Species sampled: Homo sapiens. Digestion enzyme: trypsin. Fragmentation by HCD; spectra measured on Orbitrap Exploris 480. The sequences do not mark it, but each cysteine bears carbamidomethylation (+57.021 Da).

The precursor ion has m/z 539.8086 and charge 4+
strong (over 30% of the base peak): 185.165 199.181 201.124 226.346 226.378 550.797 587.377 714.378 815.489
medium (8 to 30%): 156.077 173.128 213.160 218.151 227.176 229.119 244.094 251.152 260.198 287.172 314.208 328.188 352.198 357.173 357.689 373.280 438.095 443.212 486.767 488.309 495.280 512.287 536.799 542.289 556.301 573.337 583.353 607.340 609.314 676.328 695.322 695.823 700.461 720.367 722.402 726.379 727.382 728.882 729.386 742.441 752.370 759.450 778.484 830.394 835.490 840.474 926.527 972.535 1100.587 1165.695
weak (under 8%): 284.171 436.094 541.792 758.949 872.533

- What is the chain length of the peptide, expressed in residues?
  Residues: 18.

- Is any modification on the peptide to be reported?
  No, none to report.

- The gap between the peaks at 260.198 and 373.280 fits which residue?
  The spacing of 113.082 matches leucine or isoleucine (L/I), whose residue mass is 113.084.

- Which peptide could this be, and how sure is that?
  LLQHHITEQLQDIVDILK
How sure: very high
Other contenders: none

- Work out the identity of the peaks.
  y2 +LK: 260.198
y3 +I: 373.280
y4 +D: 488.309
y5 +V: 587.377
y6 +I: 700.461
y7 +D: 815.489
b2 +LL: 227.176
b6: 742.441
b8 +TE: 972.535
b8^2+: 486.767
b9 +Q: 1100.587
b9^2+: 550.797
b10^2+ +L: 607.340
b12^2+ +QD: 728.882
y8-17: 926.527
b9-18^2+: 541.792
b9-17^2+: 542.289
b12-17^2+: 720.367
a2: 199.181
int DIV: 328.188
int HIT: 352.198
int DIVD: 443.212
b12^2+ iso1: 729.386

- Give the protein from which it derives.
  Protein phosphatase 1H (PPM1H, Q9ULR3), residues 165 to 182.